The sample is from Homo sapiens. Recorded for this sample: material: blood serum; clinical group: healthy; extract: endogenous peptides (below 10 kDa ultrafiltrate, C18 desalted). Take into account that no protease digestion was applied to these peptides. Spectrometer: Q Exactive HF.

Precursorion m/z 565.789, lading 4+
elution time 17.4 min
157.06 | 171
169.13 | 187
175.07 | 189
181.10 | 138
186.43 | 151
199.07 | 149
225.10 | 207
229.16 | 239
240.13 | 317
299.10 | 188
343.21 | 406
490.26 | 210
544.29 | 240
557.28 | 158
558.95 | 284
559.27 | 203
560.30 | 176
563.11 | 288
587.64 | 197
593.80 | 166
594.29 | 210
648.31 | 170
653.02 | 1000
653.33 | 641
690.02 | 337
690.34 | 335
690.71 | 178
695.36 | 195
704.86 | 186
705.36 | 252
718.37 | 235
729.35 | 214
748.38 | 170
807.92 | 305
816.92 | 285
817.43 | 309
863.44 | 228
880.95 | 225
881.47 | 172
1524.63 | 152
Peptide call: SSEPVQHEESIRKPSPEPRA (prob. 0.90)
Modified residues: none; Molecular formula: C95H154N30O34; Matched intensity: 37%; Bond coverage: 7 of 19; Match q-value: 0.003; Protein match: Tight junction protein 2 (TJP2, Q9UDY2); Observed mass: 2259.127 Da; Order not shown by the fragments: P4-V5, E8-R12, K13-E17, P18-A20
Ions assigned:
157.06 | 171 <b2-H2O>
169.13 | 187 <n/a>
175.07 | 189 <b2>
181.10 | 138 <n/a>
186.43 | 151 <n/a>
199.07 | 149 <n/a>
225.10 | 207 <n/a>
229.16 | 239 <n/a>
240.13 | 317 <n/a>
299.10 | 188 <n/a>
343.21 | 406 <y3>
490.26 | 210 <n/a>
544.29 | 240 <n/a>
557.28 | 158 <n/a>
558.95 | 284 <n/a>
559.27 | 203 <n/a>
560.30 | 176 <n/a>
563.11 | 288 <n/a>
587.64 | 197 <y15+++>
593.80 | 166 <n/a>
594.29 | 210 <n/a>
648.31 | 170 <n/a>
653.02 | 1000 <y17+++>
653.33 | 641 <n/a>
690.02 | 337 <n/a>
690.34 | 335 <b12++>
690.71 | 178 <n/a>
695.36 | 195 <n/a>
704.86 | 186 <n/a>
705.36 | 252 <n/a>
718.37 | 235 <n/a>
729.35 | 214 <n/a>
748.38 | 170 <y13++>
807.92 | 305 <y14-H2O++>
816.92 | 285 <y14++>
817.43 | 309 <n/a>
863.44 | 228 <y8-H2O>
880.95 | 225 <y15++>
881.47 | 172 <y8>
1524.63 | 152 <n/a>